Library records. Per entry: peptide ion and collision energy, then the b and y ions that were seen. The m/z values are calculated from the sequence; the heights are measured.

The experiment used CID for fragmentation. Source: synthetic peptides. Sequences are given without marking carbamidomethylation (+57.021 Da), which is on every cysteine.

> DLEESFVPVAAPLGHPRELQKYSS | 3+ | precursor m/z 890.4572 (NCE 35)
(358.161 1%)(b3) (487.203 2%)(b4) (574.235 3%)(b5) (721.304 3%)(b6) (756.402 5%)(y13²⁺) (791.920 2%)(y14²⁺) (820.372 10%)(b7) (827.439 3%)(y15²⁺)
(925.500 100%)(y17²⁺) (975.034 25%)(y18²⁺) (1048.568 16%)(y19²⁺) (1092.084 19%)(y20²⁺) (1093.566 8%)(b20²⁺) (1156.605 13%)(y21²⁺) (1157.613 6%)(b21²⁺) (1158.568 1%)(b11)
(1221.127 5%)(y22²⁺)

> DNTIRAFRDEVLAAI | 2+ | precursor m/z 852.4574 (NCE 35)
(443.753 2%)(y8²⁺) (487.762 7%)(b8²⁺) (545.275 22%)(b9²⁺) (552.806 2%)(y10²⁺) (600.310 2%)(b5) (609.797 7%)(b10²⁺) (615.371 1%)(y6) (630.857 2%)(y11²⁺)
(659.331 7%)(b11²⁺) (671.347 2%)(b6) (687.399 25%)(y12²⁺) (715.873 6%)(b12²⁺) (737.922 4%)(y13²⁺) (751.392 9%)(b13²⁺) (786.910 20%)(b14²⁺) (794.944 100%)(y14²⁺)
(818.416 1%)(b7) (974.517 1%)(b8) (1033.568 1%)(y9) (1089.544 3%)(b9) (1104.605 4%)(y10)

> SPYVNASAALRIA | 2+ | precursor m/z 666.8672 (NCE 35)
(203.139 3%)(y2) (348.155 2%)(b3) (359.240 19%)(y3) (447.224 3%)(b4) (472.324 27%)(y4) (543.361 20%)(y5) (561.267 5%)(b5) (565.801 66%)(b11²⁺)
(574.825 85%)(y11²⁺) (614.398 19%)(y6) (622.343 100%)(b12²⁺) (623.351 46%)(y12²⁺) (632.304 8%)(b6) (701.430 25%)(y7) (719.336 3%)(b7) (772.468 14%)(y8)
(790.373 7%)(b8) (861.410 7%)(b9) (886.510 12%)(y9) (974.494 12%)(b10) (1130.595 19%)(b11)

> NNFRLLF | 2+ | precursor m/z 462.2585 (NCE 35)
(166.086 53%)(y1) (229.093 21%)(b2) (274.681 2%)(y4²⁺) (279.170 9%)(y2) (323.177 4%)(b5²⁺) (348.216 9%)(y5²⁺) (376.162 11%)(b3) (379.719 39%)(b6²⁺)
(392.254 5%)(y3) (405.237 23%)(y6²⁺) (532.263 7%)(b4) (548.355 15%)(y4) (645.347 24%)(b5) (695.424 55%)(y5) (758.431 100%)(b6) (809.467 2%)(y6)

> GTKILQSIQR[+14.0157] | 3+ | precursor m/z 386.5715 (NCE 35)
(159.076 9%)(b2) (189.135 7%)(y1) (200.631 3%)(b4²⁺) (215.642 12%)(y3²⁺) (257.173 2%)(b5²⁺) (259.158 18%)(y4²⁺) (287.171 4%)(b3) (317.193 100%)(y2)
(321.203 84%)(b6²⁺) (323.188 16%)(y5²⁺) (364.719 26%)(b7²⁺) (379.730 9%)(y6²⁺) (400.255 4%)(b4) (421.261 32%)(b8²⁺) (430.277 34%)(y3) (436.272 3%)(y7²⁺)
(485.290 4%)(b9²⁺) (500.319 36%)(y8²⁺) (513.340 15%)(b5) (517.309 88%)(y4) (641.398 11%)(b6) (728.430 8%)(b7)

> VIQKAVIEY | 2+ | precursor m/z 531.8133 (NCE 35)
(182.081 40%)(y1) (213.160 28%)(b2) (311.124 23%)(y2) (341.218 12%)(b3) (376.755 2%)(b7²⁺) (424.208 43%)(y3) (425.737 19%)(y7²⁺) (441.276 36%)(b8²⁺)
(469.313 7%)(b4) (482.279 10%)(y8²⁺) (523.276 18%)(y4) (540.350 7%)(b5) (594.313 6%)(y5) (639.419 69%)(b6) (722.408 20%)(y6) (752.503 92%)(b7)
(850.467 83%)(y7) (881.545 100%)(b8) (963.551 1%)(y8)